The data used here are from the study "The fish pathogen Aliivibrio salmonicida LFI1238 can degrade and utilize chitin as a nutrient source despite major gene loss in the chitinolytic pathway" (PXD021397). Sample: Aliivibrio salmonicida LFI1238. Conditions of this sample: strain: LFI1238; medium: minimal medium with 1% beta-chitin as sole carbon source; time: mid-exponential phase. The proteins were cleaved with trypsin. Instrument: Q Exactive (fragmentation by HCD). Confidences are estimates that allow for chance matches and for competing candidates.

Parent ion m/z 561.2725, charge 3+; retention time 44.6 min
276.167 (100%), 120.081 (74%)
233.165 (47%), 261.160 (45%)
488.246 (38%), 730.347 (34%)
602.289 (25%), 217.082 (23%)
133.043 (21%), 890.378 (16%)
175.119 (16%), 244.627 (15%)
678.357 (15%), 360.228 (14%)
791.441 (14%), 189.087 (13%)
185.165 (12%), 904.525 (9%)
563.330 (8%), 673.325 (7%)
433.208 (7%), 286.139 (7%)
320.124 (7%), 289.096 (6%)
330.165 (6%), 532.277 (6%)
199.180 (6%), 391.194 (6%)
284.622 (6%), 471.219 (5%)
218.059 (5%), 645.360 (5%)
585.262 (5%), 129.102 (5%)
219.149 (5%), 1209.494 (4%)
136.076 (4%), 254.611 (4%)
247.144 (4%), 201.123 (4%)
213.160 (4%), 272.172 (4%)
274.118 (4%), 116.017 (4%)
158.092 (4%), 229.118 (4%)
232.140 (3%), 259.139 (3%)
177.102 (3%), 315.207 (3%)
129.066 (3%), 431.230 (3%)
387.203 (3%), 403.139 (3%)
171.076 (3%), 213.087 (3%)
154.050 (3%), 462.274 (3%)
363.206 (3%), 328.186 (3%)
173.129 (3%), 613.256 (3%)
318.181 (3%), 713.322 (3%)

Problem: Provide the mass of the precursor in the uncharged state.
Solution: With 1.00728 as the proton mass, (m/z − 1.00728) × 3 = 1680.796 Da.

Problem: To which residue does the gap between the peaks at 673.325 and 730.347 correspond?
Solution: The match is glycine (G): gap 57.022, residue mass 57.021.

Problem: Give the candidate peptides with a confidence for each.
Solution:
#1 LFVIDGFC(cam)GANPDTR: near certain

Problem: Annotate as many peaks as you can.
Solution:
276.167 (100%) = y2, 120.081 (74%) = imm. F
233.165 (47%) = a2, 261.160 (45%) = b2
488.246 (38%) = y4, 730.347 (34%) = y7
602.289 (25%) = y5, 217.082 (23%) = internal DT
133.043 (21%) = imm. C(cam), 890.378 (16%) = y8
175.119 (16%) = y1, 244.627 (15%) = y4++
678.357 (15%) = ?, 360.228 (14%) = b3
791.441 (14%) = ?, 189.087 (13%) = internal DT-CO
185.165 (12%) = internal VI-CO, 904.525 (9%) = ?
563.330 (8%) = ?, 673.325 (7%) = y6
433.208 (7%) = internal IDGF, 286.139 (7%) = internal IDG
320.124 (7%) = internal DGF, 289.096 (6%) = internal C(cam)GA
330.165 (6%) = ?, 532.277 (6%) = ?
199.180 (6%) = ?, 391.194 (6%) = y3
284.622 (6%) = ?, 471.219 (5%) = y4-NH3
218.059 (5%) = internal C(cam)G, 645.360 (5%) = b6
585.262 (5%) = y5-NH3, 129.102 (5%) = ?
219.149 (5%) = internal FV-CO, 1209.494 (4%) = y11
136.076 (4%) = ?, 254.611 (4%) = ?
247.144 (4%) = internal FV, 201.123 (4%) = internal ID-CO
213.160 (4%) = internal VI, 272.172 (4%) = ?
274.118 (4%) = ?, 116.017 (4%) = ?
158.092 (4%) = y1-NH3, 229.118 (4%) = internal ID
232.140 (3%) = ?, 259.139 (3%) = y2-NH3
177.102 (3%) = ?, 315.207 (3%) = ?
129.066 (3%) = internal GA, 431.230 (3%) = ?
387.203 (3%) = ?, 403.139 (3%) = internal C(cam)GAN
171.076 (3%) = ?, 213.087 (3%) = internal PD
154.050 (3%) = ?, 462.274 (3%) = ?
363.206 (3%) = ?, 328.186 (3%) = internal VID
173.129 (3%) = ?, 613.256 (3%) = ?
318.181 (3%) = ?, 713.322 (3%) = y7-NH3

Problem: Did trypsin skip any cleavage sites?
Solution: It has none.

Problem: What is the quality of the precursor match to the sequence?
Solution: theoretical_mz=561.2716; error=+1.6 ppm.

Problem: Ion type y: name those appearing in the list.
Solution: y1, y2, y3, y4, y5, y6, y7, y8 and y11.

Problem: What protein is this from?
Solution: Phosphoenolpyruvate carboxykinase (ATP) (pckA, B6EGP7), residues 118 to 132.